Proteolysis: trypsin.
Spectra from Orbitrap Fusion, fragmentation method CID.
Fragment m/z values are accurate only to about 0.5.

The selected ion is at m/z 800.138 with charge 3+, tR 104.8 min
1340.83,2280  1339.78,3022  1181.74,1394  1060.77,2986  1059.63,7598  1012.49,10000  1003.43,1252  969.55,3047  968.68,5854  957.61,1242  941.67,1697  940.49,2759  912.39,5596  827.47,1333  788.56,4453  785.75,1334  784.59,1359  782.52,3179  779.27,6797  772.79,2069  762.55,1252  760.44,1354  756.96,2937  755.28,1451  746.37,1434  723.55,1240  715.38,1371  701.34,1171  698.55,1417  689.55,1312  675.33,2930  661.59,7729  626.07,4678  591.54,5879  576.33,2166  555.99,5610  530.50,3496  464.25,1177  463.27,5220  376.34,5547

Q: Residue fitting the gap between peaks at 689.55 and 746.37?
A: That is a gap of 56.82, so it matches glycine (G) (residue mass 57.02).

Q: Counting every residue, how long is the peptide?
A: It has 18 residues.

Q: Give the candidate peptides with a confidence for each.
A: [+229.1629]-EIQNLIK[+42.0106]ASAPESGLLSK[+229.1629]
Conf.: 99%

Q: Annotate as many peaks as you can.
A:
| m/z | ion |
|---|---|
| 376.34 | y1 |
| 463.27 | y2 |
| 576.33 | y3 |
| 689.55 | y4 |
| 746.37 | y5 |
| 1059.63 | y8 |
| 530.50 | y8 2+ |
| 827.47 | b5 |
| 940.49 | b6 |
| 555.99 | b7 2+ |
| 1181.74 | b8 |
| 591.54 | b8 2+ |
| 1339.78 | b10 |
| 912.39 | b15 2+ |
| 968.68 | b16 2+ |
| 1012.49 | b17 2+ |
| 626.07 | b9-H2O 2+ |
| 661.59 | b10-H2O 2+ |
| 464.25 | y2 isotope |
| 941.67 | b6 isotope |
| 1060.77 | y8 isotope |
| 1340.83 | b10 isotope |

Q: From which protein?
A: Isochorismatase domain-containing protein 1 (ISOC1, Q96CN7), residues 280 to 297.